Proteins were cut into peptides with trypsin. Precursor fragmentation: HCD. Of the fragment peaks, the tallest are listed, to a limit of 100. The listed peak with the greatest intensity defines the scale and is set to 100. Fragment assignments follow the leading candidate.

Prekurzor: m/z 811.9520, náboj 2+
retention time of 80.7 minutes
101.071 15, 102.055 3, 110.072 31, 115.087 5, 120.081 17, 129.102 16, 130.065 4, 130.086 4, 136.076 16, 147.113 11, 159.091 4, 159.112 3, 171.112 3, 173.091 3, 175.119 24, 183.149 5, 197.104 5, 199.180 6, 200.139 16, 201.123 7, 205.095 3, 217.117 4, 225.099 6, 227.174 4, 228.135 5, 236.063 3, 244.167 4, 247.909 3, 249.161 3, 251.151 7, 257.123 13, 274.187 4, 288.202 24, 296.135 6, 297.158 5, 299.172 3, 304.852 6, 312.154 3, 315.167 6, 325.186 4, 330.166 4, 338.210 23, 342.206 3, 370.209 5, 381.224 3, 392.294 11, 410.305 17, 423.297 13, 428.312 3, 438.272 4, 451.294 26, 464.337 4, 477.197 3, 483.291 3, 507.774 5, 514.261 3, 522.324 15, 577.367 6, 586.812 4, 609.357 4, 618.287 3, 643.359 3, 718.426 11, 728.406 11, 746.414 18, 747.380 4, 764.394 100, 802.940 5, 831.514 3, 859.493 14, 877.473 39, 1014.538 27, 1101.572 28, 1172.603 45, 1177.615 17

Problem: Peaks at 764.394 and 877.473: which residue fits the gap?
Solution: With a residue mass of 113.084, leucine or isoleucine (L/I) matches the gap of 113.079.

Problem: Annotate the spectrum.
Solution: y1 +R = 175.119, y2 +L = 288.202, y6 = 764.394, y7 +L = 877.473, y8 +H = 1014.538, y8²⁺ = 507.774, y9 +S = 1101.572, y10 +A = 1172.603, y10²⁺ = 586.812, y11²⁺ +I = 643.359, b3 +(-17.03)-QIL = 338.210, b4 +I = 451.294, b5 +A = 522.324, b6 +S = 609.357, b7 +H = 746.414, b8 +L = 859.493, y6-NH3 = 747.380, b7-H2O = 728.406, a4 = 423.297, a7 = 718.426, a8 = 831.514, precursor-H2O²⁺ = 802.940, internal SH-CO = 197.104, internal IL-CO = 199.180, internal SH = 225.099, internal IL = 227.174, internal HL = 251.151, internal ASH = 296.135, internal PSYE = 477.197, immonium Q = 101.071, immonium E = 102.055, immonium H = 110.072, immonium Y = 136.076

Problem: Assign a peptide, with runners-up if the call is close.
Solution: {"(-17.03)-QILIASHLPSYELR": "99%"}

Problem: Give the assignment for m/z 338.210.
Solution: That peak, m/z 338.210, is b3: the first 3 residues (QIL), charge 1+.